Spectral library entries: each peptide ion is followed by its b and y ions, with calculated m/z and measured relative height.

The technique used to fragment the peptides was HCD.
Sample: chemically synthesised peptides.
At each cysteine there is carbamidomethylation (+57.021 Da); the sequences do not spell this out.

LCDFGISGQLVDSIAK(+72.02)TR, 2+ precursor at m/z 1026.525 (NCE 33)
175.119;31% y(1)
276.167;10% y(2)
476.283;9% y(3)
547.320;20% y(4)
747.436;40% y(6)
862.463;30% y(7)
888.945;6% b(16)^2
961.531;23% y(8)
1074.615;30% y(9)
1202.674;7% y(10)
1259.695;38% y(11)
1346.727;100% y(12)
1459.812;19% y(13)
1516.833;28% y(14)
1778.928;6% y(16)

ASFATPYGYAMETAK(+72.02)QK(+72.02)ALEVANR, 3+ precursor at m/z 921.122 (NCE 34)
175.119;58% y(1)
289.162;22% y(2)
306.145;26% b(3)
360.199;70% y(3)
377.182;19% b(4)
459.267;74% y(4)
478.230;18% b(5)
588.310;67% y(5)
701.394;67% y(6)
772.431;100% y(7)
958.430;10% b(9)
972.547;73% y(8)
1100.606;78% y(9)
1300.722;46% y(10)
1371.759;16% y(11)
1472.807;17% y(12)
1601.849;19% y(13)

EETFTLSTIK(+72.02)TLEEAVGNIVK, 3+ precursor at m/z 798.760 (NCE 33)
147.113;100% y(1)
246.181;79% y(2)
259.092;29% b(2)
315.203;14% y(6)^2
530.330;34% y(5)
629.398;17% y(6)
700.435;16% y(7)
721.340;9% b(6)
829.478;20% y(8)
958.520;42% y(9)
961.486;21% b(17)^2
1172.652;25% y(11)
1372.768;11% y(12)

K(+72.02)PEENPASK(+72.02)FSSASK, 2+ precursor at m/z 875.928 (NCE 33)
147.113;15% y(1)
234.145;21% y(2)
298.176;38% b(2)
305.182;11% y(3)
392.214;16% y(4)
427.219;45% b(3)
479.246;33% y(5)
541.280;10% y(10)^2
556.261;25% b(4)
626.314;35% y(6)
670.304;29% b(5)
775.870;22% y(14)^2
826.430;20% y(7)
838.394;10% b(7)
925.426;6% b(8)
984.500;13% y(9)
1081.552;100% y(10)
1125.542;6% b(9)
1195.595;30% y(11)
1324.638;25% y(12)
1359.643;3% b(11)
1453.681;20% y(13)
1550.733;22% y(14)

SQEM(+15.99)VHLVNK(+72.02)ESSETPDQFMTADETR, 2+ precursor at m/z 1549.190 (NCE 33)
405.209;100% y(3)
728.303;41% b(6)
1098.488;62% y(9)
1310.568;53% y(11)

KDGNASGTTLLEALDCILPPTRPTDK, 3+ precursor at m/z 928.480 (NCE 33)
147.113;2% y(1)
244.129;1% b(2)
262.140;1% y(2)
407.725;3% y(7)^2
415.194;1% b(4)
416.693;1% b(9)^2
456.251;24% y(8)^2
460.240;3% y(4)
473.235;2% b(10)^2
486.231;3% b(5)
512.793;2% y(9)^2
529.777;4% b(11)^2
573.263;3% b(6)
594.299;10% b(12)^2
616.341;2% y(5)
629.817;12% b(13)^2
649.350;2% y(11)^2
686.359;5% b(14)^2
706.864;1% y(12)^2
717.389;1% y(6)
731.332;2% b(8)
743.873;4% b(15)^2
763.406;1% y(13)^2
814.442;13% y(7)
823.888;2% b(16)^2
832.380;5% b(9)
911.495;100% y(8)
919.988;1% y(16)^2
945.464;13% b(10)
1024.579;22% y(9)
1058.548;10% b(11)
1137.663;5% y(10)
1149.604;1% y(21)^2
1187.590;10% b(12)
1258.627;11% b(13)
1297.693;7% y(11)
1371.711;4% b(14)
1412.720;8% y(12)
1486.738;6% b(15)
1525.804;2% y(13)
1596.841;1% y(14)
1646.769;3% b(16)
1725.884;1% y(15)
1759.853;1% b(17)
1872.937;2% b(18)

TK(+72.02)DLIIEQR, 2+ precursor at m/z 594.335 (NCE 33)
175.119;17% y(1)
302.171;19% b(2)
303.178;21% y(2)
417.198;31% b(3)
432.220;13% y(3)
530.282;8% b(4)
543.811;2% y(8)^2
545.304;33% y(4)
643.366;2% b(5)
658.388;29% y(5)
756.450;1% b(6)
771.472;31% y(6)
886.499;100% y(7)
1086.615;4% y(8)

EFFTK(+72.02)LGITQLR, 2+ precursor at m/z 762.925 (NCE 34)
175.119;15% y(1)
277.118;22% b(2)
288.203;6% y(2)
416.262;6% y(3)
424.187;4% b(3)
500.811;2% y(8)^2
517.309;21% y(4)
525.234;1% b(4)
630.393;9% y(5)
687.415;100% y(6)
725.350;3% b(5)
800.499;70% y(7)
1000.615;30% y(8)
1101.663;35% y(9)
1248.731;15% y(10)

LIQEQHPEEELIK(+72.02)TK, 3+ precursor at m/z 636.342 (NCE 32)
147.113;36% y(1)
227.175;75% b(2)
248.160;39% y(2)
355.234;9% b(3)
448.277;78% y(3)
484.277;5% b(4)
552.770;6% b(9)^2
561.361;21% y(4)
579.816;29% y(9)^2
648.346;27% y(10)^2
674.445;11% y(5)
712.375;4% y(11)^2
776.896;21% y(12)^2
803.487;11% y(6)
840.926;72% y(13)^2
880.957;2% b(14)^2
897.468;39% y(14)^2
932.530;10% y(7)
1061.573;8% y(8)
1158.625;100% y(9)
1233.575;4% b(10)
1295.684;14% y(10)
1346.659;3% b(11)

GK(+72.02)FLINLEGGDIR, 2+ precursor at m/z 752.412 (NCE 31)
175.119;30% y(1)
258.145;100% b(2)
288.203;80% y(2)
403.230;2% y(3)
405.213;84% b(3)
460.251;3% y(4)
517.273;30% y(5)
518.297;28% b(4)
631.381;3% b(5)
646.315;25% y(6)
665.356;1% b(12)^2
745.424;3% b(6)
759.400;18% y(7)
858.508;1% b(7)
873.442;75% y(8)
986.527;48% y(9)
1044.572;1% b(9)
1099.611;33% y(10)
1101.594;6% b(10)
1246.679;29% y(11)

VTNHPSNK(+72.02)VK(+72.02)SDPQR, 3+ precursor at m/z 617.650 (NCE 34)
175.119;23% y(1)
200.619;2% y(3)^2
201.123;5% b(2)
400.230;100% y(3)
401.706;7% y(6)^2
452.225;14% b(4)
475.738;19% b(8)^2
515.257;8% y(4)
602.289;45% y(5)
750.353;11% b(7)
802.405;71% y(6)
901.474;17% y(7)
950.469;34% b(8)
1049.537;20% b(9)

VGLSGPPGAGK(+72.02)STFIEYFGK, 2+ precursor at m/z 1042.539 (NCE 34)
147.113;76% y(1)
157.097;54% b(2)
204.134;100% y(2)
270.181;12% b(3)
351.203;97% y(3)
357.213;20% b(4)
514.266;70% y(4)
643.309;29% y(5)
756.393;23% y(6)
787.398;16% y(14)^2
835.925;47% y(15)^2
903.461;13% y(7)
1091.541;21% y(9)
1348.678;13% y(11)
1476.737;16% y(13)
1573.790;35% y(14)

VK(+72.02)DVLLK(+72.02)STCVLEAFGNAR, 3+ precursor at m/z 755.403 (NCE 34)
175.119;17% y(1)
246.156;9% y(2)
282.648;2% y(5)^2
300.192;20% b(2)
360.199;9% y(3)
415.219;35% b(3)
417.220;50% y(4)
439.230;1% y(8)^2
470.789;29% b(7)^2
514.287;17% b(4)
564.289;50% y(5)
627.371;32% b(5)
635.326;86% y(6)
740.455;46% b(6)
764.369;93% y(7)
877.453;100% y(8)
940.571;22% b(7)
976.521;41% y(9)
1027.603;4% b(8)